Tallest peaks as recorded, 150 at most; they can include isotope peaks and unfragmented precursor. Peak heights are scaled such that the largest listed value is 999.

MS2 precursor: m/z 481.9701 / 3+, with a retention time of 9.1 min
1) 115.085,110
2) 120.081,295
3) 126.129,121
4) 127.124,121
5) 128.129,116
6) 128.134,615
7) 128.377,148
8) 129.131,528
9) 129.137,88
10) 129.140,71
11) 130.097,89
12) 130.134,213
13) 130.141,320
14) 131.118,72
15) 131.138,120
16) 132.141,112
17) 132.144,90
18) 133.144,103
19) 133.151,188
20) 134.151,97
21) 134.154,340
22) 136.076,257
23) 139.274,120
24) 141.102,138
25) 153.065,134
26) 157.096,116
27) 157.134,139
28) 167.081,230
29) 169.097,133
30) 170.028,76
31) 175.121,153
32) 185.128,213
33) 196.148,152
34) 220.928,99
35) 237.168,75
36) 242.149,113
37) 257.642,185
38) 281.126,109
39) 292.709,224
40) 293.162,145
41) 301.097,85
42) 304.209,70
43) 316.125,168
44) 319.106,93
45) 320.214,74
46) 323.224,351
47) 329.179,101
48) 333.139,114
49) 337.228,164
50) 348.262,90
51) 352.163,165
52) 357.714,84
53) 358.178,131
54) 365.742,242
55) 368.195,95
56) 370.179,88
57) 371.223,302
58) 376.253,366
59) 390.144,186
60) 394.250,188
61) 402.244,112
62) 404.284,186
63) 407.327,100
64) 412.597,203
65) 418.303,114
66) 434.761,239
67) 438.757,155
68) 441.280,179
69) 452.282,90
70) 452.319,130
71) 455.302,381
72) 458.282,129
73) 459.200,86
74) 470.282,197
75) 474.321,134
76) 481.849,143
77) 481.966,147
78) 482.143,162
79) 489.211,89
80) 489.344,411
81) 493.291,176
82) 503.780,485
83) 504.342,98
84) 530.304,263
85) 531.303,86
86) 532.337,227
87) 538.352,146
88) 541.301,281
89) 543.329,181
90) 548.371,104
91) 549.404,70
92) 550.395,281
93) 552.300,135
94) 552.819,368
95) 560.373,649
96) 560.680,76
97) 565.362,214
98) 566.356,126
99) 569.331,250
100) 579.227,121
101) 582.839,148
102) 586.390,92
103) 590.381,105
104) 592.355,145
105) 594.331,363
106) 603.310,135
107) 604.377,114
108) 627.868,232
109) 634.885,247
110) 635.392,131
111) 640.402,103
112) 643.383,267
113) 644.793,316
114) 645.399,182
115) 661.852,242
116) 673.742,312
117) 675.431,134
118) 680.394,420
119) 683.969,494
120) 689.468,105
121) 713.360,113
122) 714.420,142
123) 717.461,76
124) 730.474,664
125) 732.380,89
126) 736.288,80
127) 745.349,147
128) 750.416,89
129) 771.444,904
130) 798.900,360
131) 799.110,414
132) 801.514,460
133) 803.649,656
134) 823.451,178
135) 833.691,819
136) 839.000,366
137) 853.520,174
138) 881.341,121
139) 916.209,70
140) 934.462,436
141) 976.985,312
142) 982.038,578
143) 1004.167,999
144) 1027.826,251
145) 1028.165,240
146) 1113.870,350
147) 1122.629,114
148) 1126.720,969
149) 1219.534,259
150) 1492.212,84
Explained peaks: 175.121 y1, 402.244 y3, 530.304 y4, 643.383 y5, 714.420 y6, 357.714 y6^2, 771.444 y7, 376.253 b1, 489.344 b2, 560.373 b3, 730.474 b5, 801.514 b6, 348.262 a1, 481.966 p^3, 126.129 tag reporter, 127.124 tag reporter, 128.129 tag reporter, 128.134 tag reporter, 129.131 tag reporter, 129.137 tag reporter, 129.140 tag reporter, 130.134 tag reporter, 130.141 tag reporter, 131.138 tag reporter, 132.141 tag reporter, 132.144 tag reporter, 133.144 tag reporter, 133.151 tag reporter, 134.151 tag reporter, 134.154 tag reporter, 531.303 y4 M+1
Hits:
* [+304.2071]-ALALGALQNIR 0.99
Modified residues: a TMTpro tag on the N-terminus
Elemental formula: C58[13C]7H115N17[15N]2O17
Calculated mass: 1442.8894 Da
Precursor mass error: -0.6 ppm
Share of listed intensity explained: 25%
Bonds covered: 9 of 10
Source protein: Collagen alpha-1(XII) chain (COL12A1, Q99715)
Protein positions: 2385-2395
Species: Homo sapiens
Residues the ladder does not order: N9-I10

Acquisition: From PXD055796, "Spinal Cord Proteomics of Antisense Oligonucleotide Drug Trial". The specimen is from Homo sapiens. The sample: run type: fraction series; material: spinal cord tissue; extract: high-pH reversed-phase peptide fraction; fraction: 25. Protease: trypsin. Instrument: Orbitrap Astral, HCD.